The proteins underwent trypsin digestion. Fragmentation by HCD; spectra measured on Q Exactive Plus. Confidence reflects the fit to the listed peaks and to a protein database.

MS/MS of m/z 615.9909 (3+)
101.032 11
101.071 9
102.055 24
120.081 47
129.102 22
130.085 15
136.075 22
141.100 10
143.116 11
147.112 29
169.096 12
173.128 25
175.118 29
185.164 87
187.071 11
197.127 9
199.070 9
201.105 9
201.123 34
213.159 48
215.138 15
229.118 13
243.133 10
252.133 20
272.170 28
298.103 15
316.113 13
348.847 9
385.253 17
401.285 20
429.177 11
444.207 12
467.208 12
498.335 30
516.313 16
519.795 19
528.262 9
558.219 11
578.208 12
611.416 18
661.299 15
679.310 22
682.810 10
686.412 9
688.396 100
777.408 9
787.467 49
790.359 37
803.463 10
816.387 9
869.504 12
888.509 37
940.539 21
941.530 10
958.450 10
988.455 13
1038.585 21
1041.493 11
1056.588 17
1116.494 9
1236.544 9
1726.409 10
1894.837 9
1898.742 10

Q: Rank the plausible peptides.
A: {"LVEGEFDPATVATDIIR": 0.99}

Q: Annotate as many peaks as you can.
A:
| m/z | ion |
|---|---|
| 688.396 | y6 |
| 185.164 | a2 |
| 787.467 | y7 |
| 213.159 | b2 |
| 120.081 | F immonium |
| 790.359 | b7 |
| 888.509 | y8 |
| 201.123 | internal-TV |
| 175.118 | y1 |
| 173.128 | internal-TV-CO |
| 102.055 | E immonium |
| 1038.585 | y10-H2O |
| 401.285 | y3 |
| 519.795 | y10-H2O++ |
| 1056.588 | y10 |
| 516.313 | y4 |
| 298.103 | internal-EGE-H2O |
| 229.118 | internal-VE |
| 316.113 | internal-EGE |
| 169.096 | internal-PA |
| 1041.493 | b10-H2O |
| 187.071 | internal-EG |
| 958.450 | b9 |
| 941.530 | y9-H2O |
| 141.100 | internal-PA-CO |
| 528.262 | b5 |

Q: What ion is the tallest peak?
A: Peak m/z 688.396 -> y6: the last 6 residues (ATDIIR), charge 1+.

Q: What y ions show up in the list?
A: y1, y3, y4, y6, y7, y8 and y10.

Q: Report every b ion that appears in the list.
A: b2, b5, b7 and b9.